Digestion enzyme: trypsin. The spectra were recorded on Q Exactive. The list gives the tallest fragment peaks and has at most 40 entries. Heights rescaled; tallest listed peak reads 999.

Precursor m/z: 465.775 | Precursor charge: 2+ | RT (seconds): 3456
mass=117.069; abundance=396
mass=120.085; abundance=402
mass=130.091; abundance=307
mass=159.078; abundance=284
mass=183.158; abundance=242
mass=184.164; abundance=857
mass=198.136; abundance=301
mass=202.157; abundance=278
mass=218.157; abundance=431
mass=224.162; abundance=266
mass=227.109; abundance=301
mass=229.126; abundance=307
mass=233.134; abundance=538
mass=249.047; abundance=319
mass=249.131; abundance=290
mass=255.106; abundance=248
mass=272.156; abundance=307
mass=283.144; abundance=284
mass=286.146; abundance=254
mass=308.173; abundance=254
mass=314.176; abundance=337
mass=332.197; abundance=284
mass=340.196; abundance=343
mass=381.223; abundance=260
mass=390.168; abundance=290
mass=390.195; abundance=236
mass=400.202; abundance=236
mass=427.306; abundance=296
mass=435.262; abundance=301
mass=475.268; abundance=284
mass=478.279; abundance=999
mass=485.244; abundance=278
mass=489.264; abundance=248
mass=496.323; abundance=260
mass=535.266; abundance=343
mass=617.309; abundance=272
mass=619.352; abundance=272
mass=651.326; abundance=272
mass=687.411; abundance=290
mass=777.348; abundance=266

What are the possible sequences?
{"LPELPYAK": 0.99}

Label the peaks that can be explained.
130.091 [y1-NH3], 218.157 [y2], 340.196 [b3], 381.223 [y3], 435.262 [b4-H2O], 478.279 [y4]